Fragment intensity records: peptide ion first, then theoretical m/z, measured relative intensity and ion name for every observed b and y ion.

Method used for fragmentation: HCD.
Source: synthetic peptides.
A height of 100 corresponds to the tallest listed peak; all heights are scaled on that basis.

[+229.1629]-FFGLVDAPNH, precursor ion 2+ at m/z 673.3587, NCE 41
156.0768(100) = y1
270.1197(8) = y2
367.1725(12) = y3
377.2386(38) = b1
438.2096(4) = y4
524.3070(11) = b2
581.3285(34) = b3
694.4125(36) = b4
793.4810(7) = b5
908.5079(54) = b6
979.5450(7) = b7

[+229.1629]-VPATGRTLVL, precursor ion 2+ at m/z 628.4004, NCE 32
231.1703(4) = y2
329.2386(100) = b1
406.2530(7) = b6^2+
456.7769(2) = b7^2+
464.2847(2) = y9^2+
497.3285(2) = b3
513.3189(5) = b8^2+
562.8531(16) = b9^2+
598.3762(2) = b4
658.4246(1) = y6
759.4723(1) = y7
830.5094(1) = y8
927.5622(73) = y9

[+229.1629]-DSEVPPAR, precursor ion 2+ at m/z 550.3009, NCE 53
175.1190(66) = y1
246.1561(4) = y2
343.2088(9) = y3
345.1971(23) = b1
432.2292(22) = b2
440.2616(26) = y4
539.3300(9) = y5
561.2718(100) = b3
660.3402(25) = b4
755.4046(13) = y7

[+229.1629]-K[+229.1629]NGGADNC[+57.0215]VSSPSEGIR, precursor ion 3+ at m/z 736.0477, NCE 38
175.1190(28) = y1
288.2030(2) = y2
294.2177(7) = b1^2+
329.6796(4) = y6^2+
345.2245(33) = y3
351.2392(7) = b2^2+
379.7499(6) = b3^2+
408.2606(11) = b4^2+
443.7792(11) = b5^2+
474.2671(4) = y4
501.2926(100) = b6^2+
558.3141(37) = b7^2+
561.2991(6) = y5
587.4281(6) = b1
638.3294(57) = b8^2+
658.3519(35) = y6
687.8636(22) = b9^2+
701.4710(2) = b2
731.3796(20) = b10^2+
745.3839(24) = y7
774.8957(9) = b11^2+
815.5140(2) = b4
832.4159(69) = y8
866.9380(2) = b13^2+
886.5511(2) = b5
931.4843(24) = y9
959.9701(4) = b15^2+
1001.5780(7) = b6
1016.5121(6) = b16^2+
1091.5150(11) = y10
1115.6210(6) = b7
1205.5579(20) = y11
1320.5848(4) = y12

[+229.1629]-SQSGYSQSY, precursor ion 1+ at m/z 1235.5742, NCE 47
182.0812(8) = y1
269.1132(2) = y2
317.2022(100) = b1
445.2608(65) = b2
532.2928(53) = b3
589.3143(42) = b4
752.3776(8) = b5
839.4097(1) = b6